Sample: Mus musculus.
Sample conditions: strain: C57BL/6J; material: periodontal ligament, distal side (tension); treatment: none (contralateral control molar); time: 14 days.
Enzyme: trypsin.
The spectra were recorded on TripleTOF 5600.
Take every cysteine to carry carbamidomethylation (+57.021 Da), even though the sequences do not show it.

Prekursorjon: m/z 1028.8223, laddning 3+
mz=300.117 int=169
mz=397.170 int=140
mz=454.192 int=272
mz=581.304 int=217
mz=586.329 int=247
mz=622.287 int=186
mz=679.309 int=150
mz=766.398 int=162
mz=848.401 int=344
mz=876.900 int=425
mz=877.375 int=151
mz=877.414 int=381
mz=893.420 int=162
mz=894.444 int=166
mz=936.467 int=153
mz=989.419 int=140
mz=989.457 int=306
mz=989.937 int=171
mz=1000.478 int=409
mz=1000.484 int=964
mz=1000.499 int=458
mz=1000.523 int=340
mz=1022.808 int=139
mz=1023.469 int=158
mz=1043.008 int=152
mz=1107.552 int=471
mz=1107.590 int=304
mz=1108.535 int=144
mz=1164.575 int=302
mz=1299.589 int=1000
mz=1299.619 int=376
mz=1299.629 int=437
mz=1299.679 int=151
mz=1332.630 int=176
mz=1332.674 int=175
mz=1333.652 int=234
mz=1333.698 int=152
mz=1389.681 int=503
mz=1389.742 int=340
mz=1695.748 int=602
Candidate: GPQGLQGQQGGVGPAGPP(ox)GEP(ox)GEP(ox)GPM(ox)GPIGSR - very low; else GPQGLQGQQGGVGPAGPP(ox)GEP(ox)GEP(ox)GP(ox)MGPIGSR - very low
The fragments leave the site open.
Identified fragments (first sequence): 300.117 -> int P(ox)GE | 397.170 -> int PP(ox)GE | 581.304 -> b6 | 586.329 -> y6 | 766.398 -> b8 | 848.401 -> y17²⁺ | 876.900 -> y18²⁺ | 877.414 -> b9-NH3 | 894.444 -> b9 | 989.457 -> y21²⁺ | 1000.484 -> y10 | 1022.808 -> precursor-H2O³⁺ | 1107.552 -> b12 | 1164.575 -> b13 | 1299.589 -> y13 | 1332.674 -> b15 | 1389.681 -> b16 | 1695.748 -> y17